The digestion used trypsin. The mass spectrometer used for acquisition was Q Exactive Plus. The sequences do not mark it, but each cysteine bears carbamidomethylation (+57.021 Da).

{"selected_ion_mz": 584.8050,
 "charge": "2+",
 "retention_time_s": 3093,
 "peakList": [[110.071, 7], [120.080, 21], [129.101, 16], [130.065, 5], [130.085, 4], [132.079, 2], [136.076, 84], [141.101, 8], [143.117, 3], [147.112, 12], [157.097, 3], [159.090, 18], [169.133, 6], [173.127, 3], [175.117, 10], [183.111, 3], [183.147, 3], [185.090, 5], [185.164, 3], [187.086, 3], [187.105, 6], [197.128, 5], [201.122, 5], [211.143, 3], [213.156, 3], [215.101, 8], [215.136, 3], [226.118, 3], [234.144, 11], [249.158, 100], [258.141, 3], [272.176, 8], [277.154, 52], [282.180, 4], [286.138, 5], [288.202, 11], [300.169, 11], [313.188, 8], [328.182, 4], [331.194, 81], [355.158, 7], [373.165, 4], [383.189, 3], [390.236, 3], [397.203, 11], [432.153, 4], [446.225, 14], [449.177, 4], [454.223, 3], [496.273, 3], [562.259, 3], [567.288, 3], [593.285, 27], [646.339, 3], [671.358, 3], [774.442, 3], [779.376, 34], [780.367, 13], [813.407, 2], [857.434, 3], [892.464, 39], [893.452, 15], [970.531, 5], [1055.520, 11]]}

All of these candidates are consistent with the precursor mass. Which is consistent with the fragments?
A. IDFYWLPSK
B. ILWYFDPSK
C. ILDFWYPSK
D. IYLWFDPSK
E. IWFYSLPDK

D. Matched b and y ions per candidate: 4 for A, 6 for B, 4 for C, 10 for D and 3 for E.

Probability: 0.99
Peak labels:
| m/z | ion |
|---|---|
| 120.080 | Imm-F |
| 129.101 | y1-H2O |
| 130.085 | y1-NH3 |
| 136.076 | Imm-Y |
| 147.112 | y1 |
| 157.097 | PS-CO internal |
| 159.090 | Imm-W |
| 185.090 | PS internal |
| 215.101 | y4-NH3 2+ |
| 234.144 | y2 |
| 249.158 | a2 |
| 272.176 | LW-CO internal |
| 277.154 | b2 |
| 300.169 | LW internal |
| 313.188 | y3-H2O |
| 331.194 | y3 |
| 390.236 | b3 |
| 446.225 | y4 |
| 593.285 | y5 |
| 779.376 | y6 |
| 892.464 | y7 |
| 1055.520 | y8 |